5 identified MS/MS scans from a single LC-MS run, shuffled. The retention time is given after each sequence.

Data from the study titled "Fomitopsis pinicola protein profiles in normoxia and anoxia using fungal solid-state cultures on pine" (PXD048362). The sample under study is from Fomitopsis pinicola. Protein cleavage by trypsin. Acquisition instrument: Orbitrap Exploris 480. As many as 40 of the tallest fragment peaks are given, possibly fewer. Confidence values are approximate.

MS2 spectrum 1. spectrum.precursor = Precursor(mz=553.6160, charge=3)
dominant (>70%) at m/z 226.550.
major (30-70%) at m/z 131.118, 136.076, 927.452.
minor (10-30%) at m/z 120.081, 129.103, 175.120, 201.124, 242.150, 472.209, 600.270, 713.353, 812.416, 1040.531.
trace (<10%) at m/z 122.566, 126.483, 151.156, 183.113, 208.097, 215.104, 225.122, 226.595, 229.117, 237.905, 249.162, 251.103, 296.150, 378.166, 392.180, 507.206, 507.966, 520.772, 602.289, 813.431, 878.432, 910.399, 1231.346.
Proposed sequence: LQVDYIDVLQC[Carbamidomethyl]HR [secure]
Interpreted peaks: Imm-Y at 136.076; y1 at 175.120; int(ID-CO) at 201.124; int(VD) at 215.104; b2-NH3 at 225.122; int(ID) at 229.117; b2 at 242.150; int(VDY) at 378.166; int(DYI) at 392.180; y3 at 472.209; int(DYID) at 507.206; y8++ at 520.772; y4 at 600.270; y5 at 713.353; y6 at 812.416; y7 at 927.452; y8 at 1040.531
Eluted at 66.7 min

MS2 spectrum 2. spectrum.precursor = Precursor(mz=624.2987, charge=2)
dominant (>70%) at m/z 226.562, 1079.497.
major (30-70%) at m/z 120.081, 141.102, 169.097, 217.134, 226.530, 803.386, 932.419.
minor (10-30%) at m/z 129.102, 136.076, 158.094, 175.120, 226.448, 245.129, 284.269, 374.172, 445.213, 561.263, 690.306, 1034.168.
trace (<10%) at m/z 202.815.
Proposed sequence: APFELEEQER [secure]
Interpreted peaks: Imm-F at 120.081; a2 at 141.102; y1-NH3 at 158.094; b2 at 169.097; y1 at 175.120; int(PF-CO) at 217.134; int(PF) at 245.129; int(PFE) at 374.172; b4 at 445.213; y4 at 561.263; y5 at 690.306; y6 at 803.386; y7 at 932.419; y8 at 1079.497
Eluted at 42.4 min

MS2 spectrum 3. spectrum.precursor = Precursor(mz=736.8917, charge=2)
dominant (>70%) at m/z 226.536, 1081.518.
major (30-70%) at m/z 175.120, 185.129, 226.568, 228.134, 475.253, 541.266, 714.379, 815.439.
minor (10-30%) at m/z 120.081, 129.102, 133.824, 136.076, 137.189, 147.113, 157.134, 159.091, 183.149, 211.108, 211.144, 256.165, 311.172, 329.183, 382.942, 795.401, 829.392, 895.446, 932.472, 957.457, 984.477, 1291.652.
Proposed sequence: LAAFLQDPDQNLK [secure]
Interpreted peaks: Imm-F at 120.081; y1-H2O at 129.102; y1 at 147.113; a2 at 157.134; b2 at 185.129; b3 at 256.165; y6 at 714.379; y7 at 829.392; y8 at 957.457; b10-H2O at 1081.518
Eluted at 62.3 min

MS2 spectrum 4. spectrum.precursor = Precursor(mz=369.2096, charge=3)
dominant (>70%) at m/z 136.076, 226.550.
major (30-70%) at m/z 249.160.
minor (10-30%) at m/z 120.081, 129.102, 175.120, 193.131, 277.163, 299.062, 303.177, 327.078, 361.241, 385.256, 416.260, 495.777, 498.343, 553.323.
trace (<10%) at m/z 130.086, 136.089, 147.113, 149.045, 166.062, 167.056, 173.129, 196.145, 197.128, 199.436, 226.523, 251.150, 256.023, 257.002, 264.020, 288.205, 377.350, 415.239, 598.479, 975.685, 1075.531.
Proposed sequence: YIYLHIGAR [secure]
Interpreted peaks: Imm-Y at 136.076; y1 at 175.120; a2 at 249.160; y5++ at 277.163; y3 at 303.177; y7++ at 415.239; y4 at 416.260; y5 at 553.323
Eluted at 43.2 min

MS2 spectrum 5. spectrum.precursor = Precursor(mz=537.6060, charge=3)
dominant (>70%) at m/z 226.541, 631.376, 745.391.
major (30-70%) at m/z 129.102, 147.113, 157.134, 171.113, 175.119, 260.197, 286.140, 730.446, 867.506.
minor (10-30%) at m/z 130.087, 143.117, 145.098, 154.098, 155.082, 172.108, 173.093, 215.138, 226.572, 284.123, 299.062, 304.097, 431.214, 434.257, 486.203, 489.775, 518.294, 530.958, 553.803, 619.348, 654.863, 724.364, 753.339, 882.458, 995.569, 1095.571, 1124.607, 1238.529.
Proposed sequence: LGDMVNVHPC[Carbamidomethyl]LDIK [secure]
Interpreted peaks: y1-H2O at 129.102; y1-NH3 at 130.087; a2 at 143.117; y1 at 147.113; b2 at 171.113; y2 at 260.197; b3 at 286.140; int(GDM) at 304.097; int(PC[Carbamidomethyl]LD) at 486.203; y6 at 745.391; y7 at 882.458; y9 at 1095.571
Apparently also in the isolation window: QATAIEQHVLETLR (3+, m/z 536.96): y1 at 175.119; y4 at 518.294; y5 at 631.376; y6 at 730.446; y7 at 867.506; y8 at 995.569; y9 at 1124.607
Eluted at 57.0 min